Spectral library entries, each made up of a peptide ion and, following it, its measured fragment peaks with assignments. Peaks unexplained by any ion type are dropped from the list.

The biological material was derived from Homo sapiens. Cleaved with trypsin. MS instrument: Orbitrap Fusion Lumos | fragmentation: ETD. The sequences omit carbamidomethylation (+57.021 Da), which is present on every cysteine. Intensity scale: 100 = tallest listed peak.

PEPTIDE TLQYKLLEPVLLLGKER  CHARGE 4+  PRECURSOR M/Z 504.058
159.100 47 z1
232.165 11 c2
360.224 22 c3
474.267 13 z4+H
489.277 14 y4
569.341 100 z10²⁺
587.351 18 z5+H
595.024 17 z15³⁺
601.862 13 c10²⁺
602.360 25 y5
625.882 14 z11²⁺
651.381 13 c5
682.424 21 z12²⁺
828.003 34 z14²⁺
877.549 82 c7
892.035 16 z15²⁺
928.565 40 c16²⁺
929.066 54 c16²⁺+i
1137.670 19 z10
1138.680 43 z10+H
1202.710 34 c10
1315.798 19 c11
Confidence in the match: 99%